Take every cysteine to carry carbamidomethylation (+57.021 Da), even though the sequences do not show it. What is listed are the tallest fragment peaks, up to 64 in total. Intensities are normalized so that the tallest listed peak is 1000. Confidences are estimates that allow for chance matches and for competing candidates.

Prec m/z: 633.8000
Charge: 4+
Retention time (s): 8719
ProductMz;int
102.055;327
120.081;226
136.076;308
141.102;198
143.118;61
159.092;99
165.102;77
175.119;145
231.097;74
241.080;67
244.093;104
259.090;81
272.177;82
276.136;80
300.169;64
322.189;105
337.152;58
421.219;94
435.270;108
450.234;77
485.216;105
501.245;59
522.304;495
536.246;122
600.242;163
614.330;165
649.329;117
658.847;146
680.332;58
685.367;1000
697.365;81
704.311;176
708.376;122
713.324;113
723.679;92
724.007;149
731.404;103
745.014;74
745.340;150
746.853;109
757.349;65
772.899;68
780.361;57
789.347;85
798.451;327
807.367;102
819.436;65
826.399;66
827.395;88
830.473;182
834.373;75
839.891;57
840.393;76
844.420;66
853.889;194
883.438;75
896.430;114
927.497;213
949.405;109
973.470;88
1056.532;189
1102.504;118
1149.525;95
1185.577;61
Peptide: LWDQDIAIAGTGQIEGLLDYM[+15.9949]R, carrying a calcium ion in place of two protons (+37.947 Da) at an undetermined site
Confidence: 0.40
Precursor neutral mass: 2531.171 Da
Peak annotations:
| m/z | ion |
|---|---|
| 175.119 | y1 +R |
| 485.216 | y3 +YM[+15.9949] |
| 600.242 | y4 +D |
| 713.324 | y5 +L |
| 826.399 | y6 +L |
| 883.438 | y7 +G |
| 789.347 | y14(2+) |
| 300.169 | b2 +LW |
| 421.219 | y3-64 |
| 536.246 | y4-64 |
| 649.329 | y5-64 |
| 819.436 | y7-64 |
| 757.349 | y14-64(2+) |
| 272.177 | a2 |
| 136.076 | immonium Y |
| 159.092 | immonium W |

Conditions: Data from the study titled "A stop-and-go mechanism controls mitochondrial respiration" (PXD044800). Biological source: Saccharomyces cerevisiae. Sample details: material: mitochondria. Digestion: trypsin. Tandem mass spectra were obtained on Orbitrap Exploris 480.